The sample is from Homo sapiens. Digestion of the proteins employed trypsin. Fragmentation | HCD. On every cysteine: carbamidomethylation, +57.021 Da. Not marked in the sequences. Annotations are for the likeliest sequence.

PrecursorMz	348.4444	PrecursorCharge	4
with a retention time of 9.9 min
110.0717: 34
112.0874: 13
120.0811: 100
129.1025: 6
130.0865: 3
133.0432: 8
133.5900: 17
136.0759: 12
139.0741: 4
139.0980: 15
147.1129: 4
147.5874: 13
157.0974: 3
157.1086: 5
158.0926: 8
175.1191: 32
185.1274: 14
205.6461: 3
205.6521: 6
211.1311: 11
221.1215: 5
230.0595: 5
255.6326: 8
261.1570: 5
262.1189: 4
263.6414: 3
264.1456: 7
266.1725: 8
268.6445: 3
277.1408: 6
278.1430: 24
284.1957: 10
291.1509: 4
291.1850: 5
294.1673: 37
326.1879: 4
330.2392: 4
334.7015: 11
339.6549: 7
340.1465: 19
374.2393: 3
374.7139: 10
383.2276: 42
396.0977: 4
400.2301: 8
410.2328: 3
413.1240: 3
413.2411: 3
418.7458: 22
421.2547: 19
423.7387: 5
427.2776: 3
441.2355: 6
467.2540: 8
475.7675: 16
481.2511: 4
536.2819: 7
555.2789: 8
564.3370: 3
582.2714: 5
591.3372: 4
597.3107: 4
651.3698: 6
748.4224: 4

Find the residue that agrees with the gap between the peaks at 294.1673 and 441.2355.
Here the gap is 147.0682, a match for phenylalanine (F) with its residue mass of 147.0684.

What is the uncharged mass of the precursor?
First m/z − 1.00728, then × 4: 1389.748 Da.

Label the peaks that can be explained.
{"H immonium": 110.0717, "R-NH3 immonium": 112.0874, "F immonium": 120.0811, "b(2)-NH3^2": 139.0741, "b(2)^2": 147.5874, "y(1)-H2O": 157.1086, "y(1)-NH3": 158.0926, "y(1)": 175.1191, "b(3)^2": 221.1215, "internal-FN": 262.1189, "a(2)": 266.1725, "b(2)-NH3": 277.1408, "b(4)^2": 278.1430, "y(4)^2": 291.1850, "b(2)": 294.1673, "y(5)-NH3^2": 326.1879, "y(5)^2": 334.7015, "y(6)-NH3^2": 374.7139, "y(6)^2": 383.2276, "y(7)-NH3^2": 410.2328, "a(3)": 413.2411, "y(7)^2": 418.7458, "y(3)-NH3": 427.2776, "b(3)": 441.2355, "y(8)-NH3^2": 467.2540, "y(8)^2": 475.7675, "b(4)": 555.2789, "y(4)-NH3": 564.3370, "internal-PSHIR": 591.3372, "y(5)-NH3": 651.3698, "y(6)-NH3": 748.4224}

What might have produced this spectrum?
RHFNAPSHIRR (prob. 0.99)

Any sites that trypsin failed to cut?
Yes, 2: after R1 and R10.

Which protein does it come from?
Large ribosomal subunit protein uL24 (RPL26, P61254), residues 17 to 27.

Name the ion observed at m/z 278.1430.
At m/z 278.1430 the ion is b(4)^2, which denotes the first 4 residues (RHFN), charge 2+.

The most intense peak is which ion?
The ion observed at m/z 120.0811 is F immonium. It represents the immonium ion of phenylalanine.